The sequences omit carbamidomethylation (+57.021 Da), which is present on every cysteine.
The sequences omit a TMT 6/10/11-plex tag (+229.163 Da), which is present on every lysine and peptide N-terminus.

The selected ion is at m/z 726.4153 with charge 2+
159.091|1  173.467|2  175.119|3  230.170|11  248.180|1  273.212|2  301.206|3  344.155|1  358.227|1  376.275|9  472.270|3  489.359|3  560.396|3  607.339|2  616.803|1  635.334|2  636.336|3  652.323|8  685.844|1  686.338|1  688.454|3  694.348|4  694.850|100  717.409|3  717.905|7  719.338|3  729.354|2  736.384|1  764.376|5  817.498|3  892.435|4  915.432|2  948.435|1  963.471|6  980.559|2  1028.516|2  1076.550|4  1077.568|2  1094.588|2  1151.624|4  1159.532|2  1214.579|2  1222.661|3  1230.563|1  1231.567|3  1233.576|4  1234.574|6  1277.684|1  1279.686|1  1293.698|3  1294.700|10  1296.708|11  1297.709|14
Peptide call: AGNYEQALK (confident, 99%)
PTMs: only the fixed ones | Calculated monoisotopic mass: 1450.8186 Da | Share of listed intensity explained: 29% | Backbone bonds with an ion: 8 of 8 | Measured neutral mass: 1450.816 Da | Order taken from the database: none
Identified fragments:
| m/z | ion |
|---|---|
| 230.170 | whole tag |
| 273.212 | a1+ |
| 301.206 | b1+ |
| 358.227 | b2+ |
| 376.275 | y1+ |
| 472.270 | b3+ |
| 489.359 | y2+ |
| 560.396 | y3+ |
| 607.339 | a4+ |
| 635.334 | b4+ |
| 688.454 | y4+ |
| 717.409 | parent-H2O++ |
| 717.905 | parent-NH3++ |
| 736.384 | a5+ |
| 764.376 | b5+ |
| 817.498 | y5+ |
| 892.435 | b6+ |
| 963.471 | b7+ |
| 980.559 | y6+ |
| 1076.550 | b8+ |
| 1077.568 | y7-NH3+ |
| 1151.624 | y8+ |

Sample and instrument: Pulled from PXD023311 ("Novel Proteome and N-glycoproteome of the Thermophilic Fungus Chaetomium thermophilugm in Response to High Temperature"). Origin (species): Thermochaetoides thermophila. Recorded for this sample: strain: CGMCC 3.17990; material: mycelium; medium: CCM medium; time: 3 days growth; temperature: 30, 50 and 55 °C mixed in one TMT set; fraction: 2. The peptides come from proteins digested with trypsin. Acquisition details: instrument Q Exactive Plus, fragmentation HCD.